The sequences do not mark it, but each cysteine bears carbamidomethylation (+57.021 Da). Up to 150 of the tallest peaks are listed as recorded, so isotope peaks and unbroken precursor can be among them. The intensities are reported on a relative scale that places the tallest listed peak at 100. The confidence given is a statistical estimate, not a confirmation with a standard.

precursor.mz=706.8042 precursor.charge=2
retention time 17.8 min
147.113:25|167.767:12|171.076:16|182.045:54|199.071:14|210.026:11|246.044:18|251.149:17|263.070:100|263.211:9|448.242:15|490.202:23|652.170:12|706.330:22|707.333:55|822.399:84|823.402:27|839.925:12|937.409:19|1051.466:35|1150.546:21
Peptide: DM(+15.99)VNDPNYDSVK
How sure: very strong
Chemical formula: C58H89N15O24S
Precursor error: +0.9 ppm
Backbone bonds with an ion: 5 of 11
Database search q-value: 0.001
Precursor neutral mass: 1411.594 Da
Residues the ladder does not order: D1-M2, N4-D5, P6-Y8, D9-V11
Peak annotations:
147.113 → y1
199.071 → b2-CH4SO
263.070 → b2
448.242 → y4
822.399 → y7
823.402 → y7 13C
1051.466 → y9
1150.546 → y10

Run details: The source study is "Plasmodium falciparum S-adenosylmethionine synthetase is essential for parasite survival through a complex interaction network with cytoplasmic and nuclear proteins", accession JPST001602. Conditions of this sample: organism: Plasmodium falciparum; strain: NF54; extract: streptavidin pull-down of biotinylated proteins; method: nanoLC-MS/MS Orbitrap Exploris 480 DDA positive mode. Protease used: trypsin. Which fragmentation method? HCD.